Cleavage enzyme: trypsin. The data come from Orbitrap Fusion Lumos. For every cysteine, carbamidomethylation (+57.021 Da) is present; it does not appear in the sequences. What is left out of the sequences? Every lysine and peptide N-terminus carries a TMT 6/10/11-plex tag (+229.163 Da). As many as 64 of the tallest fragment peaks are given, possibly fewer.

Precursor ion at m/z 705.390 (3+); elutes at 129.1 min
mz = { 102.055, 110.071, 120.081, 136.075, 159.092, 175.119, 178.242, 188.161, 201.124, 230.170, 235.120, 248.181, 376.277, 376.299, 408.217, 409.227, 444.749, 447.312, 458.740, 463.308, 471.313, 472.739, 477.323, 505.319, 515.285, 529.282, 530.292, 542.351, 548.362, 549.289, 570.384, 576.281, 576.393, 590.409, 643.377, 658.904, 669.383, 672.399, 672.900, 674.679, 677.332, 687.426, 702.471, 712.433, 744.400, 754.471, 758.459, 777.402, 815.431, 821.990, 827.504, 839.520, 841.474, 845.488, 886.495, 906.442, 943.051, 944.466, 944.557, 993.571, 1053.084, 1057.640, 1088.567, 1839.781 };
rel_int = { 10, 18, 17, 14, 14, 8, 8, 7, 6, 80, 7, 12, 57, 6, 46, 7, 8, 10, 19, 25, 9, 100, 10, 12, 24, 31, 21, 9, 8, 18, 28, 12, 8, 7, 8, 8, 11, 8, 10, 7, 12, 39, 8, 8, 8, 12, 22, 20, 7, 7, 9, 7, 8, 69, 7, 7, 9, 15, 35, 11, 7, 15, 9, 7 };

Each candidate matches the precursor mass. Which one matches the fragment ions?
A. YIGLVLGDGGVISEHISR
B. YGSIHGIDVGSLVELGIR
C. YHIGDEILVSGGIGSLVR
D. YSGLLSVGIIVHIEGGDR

Best fit: C
Matched b and y ions by option: 1 for A, 1 for B, 12 for C and 1 for D.

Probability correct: 90%
Peak annotations: 102.06 is imm(E); 110.07 is imm(H); 136.08 is imm(Y); 175.12 is y1; 230.17 is whole tag; 408.22 is b5(2+); 472.74 is b6(2+); 529.28 is b7(2+); 530.29 is b2; 643.38 is b3; 758.46 is y8; 815.43 is b5; 845.49 is y9; 944.47 is b6; 944.56 is y10; 1057.64 is y11